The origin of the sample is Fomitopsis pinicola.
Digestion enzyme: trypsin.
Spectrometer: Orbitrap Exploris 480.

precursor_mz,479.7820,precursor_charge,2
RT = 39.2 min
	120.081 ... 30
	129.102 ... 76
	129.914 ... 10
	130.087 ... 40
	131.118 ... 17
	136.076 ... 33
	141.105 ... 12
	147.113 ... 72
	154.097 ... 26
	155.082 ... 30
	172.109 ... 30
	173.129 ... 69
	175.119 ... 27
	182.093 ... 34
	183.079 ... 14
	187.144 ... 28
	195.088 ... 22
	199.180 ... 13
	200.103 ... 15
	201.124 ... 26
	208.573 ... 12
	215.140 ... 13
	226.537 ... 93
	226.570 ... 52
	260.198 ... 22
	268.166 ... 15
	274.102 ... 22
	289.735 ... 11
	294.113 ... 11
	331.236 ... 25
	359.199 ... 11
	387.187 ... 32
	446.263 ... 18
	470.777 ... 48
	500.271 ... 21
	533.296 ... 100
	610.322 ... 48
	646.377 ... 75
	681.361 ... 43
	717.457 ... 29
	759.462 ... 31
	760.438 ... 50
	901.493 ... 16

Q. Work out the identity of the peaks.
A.
129.102 → y1-H2O
130.087 → y1-NH3
147.113 → y1
172.109 → a2
173.129 → int LS-CO
182.093 → b2-H2O
183.079 → b2-NH3
200.103 → b2
201.124 → int LS
260.198 → y2
274.102 → int SDA
331.236 → y3
387.187 → int LSDA
446.263 → y4
470.777 → parent-H2O^2+
533.296 → y5
610.322 → b6-H2O
646.377 → y6
681.361 → b7-H2O
759.462 → y7

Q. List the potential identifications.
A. QAILSDAIK (confidence 0.99)

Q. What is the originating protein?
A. Pyruvate carboxylase (FOMPIDRAFT_1023509, S8FHS0, Fomitopsis schrenkii), residues 300 to 308.

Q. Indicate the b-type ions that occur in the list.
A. b2.

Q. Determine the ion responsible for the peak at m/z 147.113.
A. What appears at m/z 147.113 is y1, namely the last residue (K), charge 1+.